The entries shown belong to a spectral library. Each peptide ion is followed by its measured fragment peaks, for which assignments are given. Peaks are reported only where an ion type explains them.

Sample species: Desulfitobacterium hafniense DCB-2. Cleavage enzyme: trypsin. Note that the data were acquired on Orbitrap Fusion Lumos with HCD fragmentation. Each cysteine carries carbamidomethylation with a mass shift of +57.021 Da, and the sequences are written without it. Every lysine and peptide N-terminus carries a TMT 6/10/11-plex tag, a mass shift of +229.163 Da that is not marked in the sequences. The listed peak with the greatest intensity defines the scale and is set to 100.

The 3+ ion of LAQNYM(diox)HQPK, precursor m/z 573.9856
  230.172 <100> intact tag
  473.333 <88> y2
  376.279 <49> y1
  656.399 <48> b4
  110.072 <47> H immonium
  542.355 <35> b3
  982.494 <32> b6
  136.077 <29> Y immonium
  819.463 <24> b5
  414.295 <20> b2
  343.257 <15> b1
  791.468 <14> a5
  584.366 <10> y3-NH3
  514.360 <9> a3
  315.262 <8> a1
  266.127 <6> int. HQ
  628.404 <6> a4
  954.498 <5> a6
  301.099 <5> int. M(diox)H
Match probability: 0.90

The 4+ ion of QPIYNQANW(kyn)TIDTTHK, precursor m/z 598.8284
  358.232 <100> b1
  568.371 <84> b3
  136.077 <55> Y immonium
  830.464 <40> y5
  376.279 <34> y1
  513.340 <34> y2
  731.435 <33> b4
  230.172 <25> intact tag
  715.436 <22> y4
  540.376 <21> a3
  614.388 <19> y3
  943.549 <19> y6
  455.286 <17> b2
  257.173 <16> y2^2
  1044.596 <15> y7
  278.116 <13> int. YN
  845.479 <13> b5
  305.127 <12> int. NW(kyn)
  522.802 <11> y7^2
  415.736 <10> y5^2
  330.237 <10> a1
  472.279 <8> y6^2
  674.863 <8> y9^2
  110.072 <8> H immonium
  406.176 <7> int. YNQ
  243.111 <6> int. NQ
  710.380 <5> y10^2
  307.698 <5> y3^2
  617.840 <5> y8^2
Match probability: 0.90